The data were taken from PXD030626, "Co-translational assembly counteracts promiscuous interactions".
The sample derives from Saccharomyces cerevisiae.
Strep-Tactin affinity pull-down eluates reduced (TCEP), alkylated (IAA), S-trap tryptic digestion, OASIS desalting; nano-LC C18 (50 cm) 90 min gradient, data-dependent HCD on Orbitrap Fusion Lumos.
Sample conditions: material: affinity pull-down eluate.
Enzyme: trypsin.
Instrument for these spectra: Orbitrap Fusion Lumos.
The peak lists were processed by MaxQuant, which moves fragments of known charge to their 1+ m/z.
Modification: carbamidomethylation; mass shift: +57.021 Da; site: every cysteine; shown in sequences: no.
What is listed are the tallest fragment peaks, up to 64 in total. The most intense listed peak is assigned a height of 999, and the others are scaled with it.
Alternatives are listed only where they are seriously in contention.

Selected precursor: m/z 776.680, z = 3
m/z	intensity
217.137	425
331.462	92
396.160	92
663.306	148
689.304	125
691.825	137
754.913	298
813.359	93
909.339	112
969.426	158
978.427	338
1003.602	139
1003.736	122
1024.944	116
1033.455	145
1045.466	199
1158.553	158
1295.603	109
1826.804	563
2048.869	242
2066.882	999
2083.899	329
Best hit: LMQESNQDSHLSGTHNNNSSK
ID confidence: 90%
Theoretical neutral mass: 2327.0196 Da; Intensity explained: 72%; Cleavages seen: 8 of 20; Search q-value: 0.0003; Protein match: SAGA complex subunit SGF73 (SGF73, P53165); Residues: 569-589; Residues the ladder does not order: L1-M2, S5-D8, S12-H15, N16-K21
Peak assignments: y6 663.306; y10 1045.466; y11 1158.553; y12 1295.603; y13^2 691.825; y17 1826.804; y18^2 978.427; y19 2083.899; y18-H2O^2 969.426; y19-NH3 2066.882; y19-H2O^2 1033.455; a2 217.137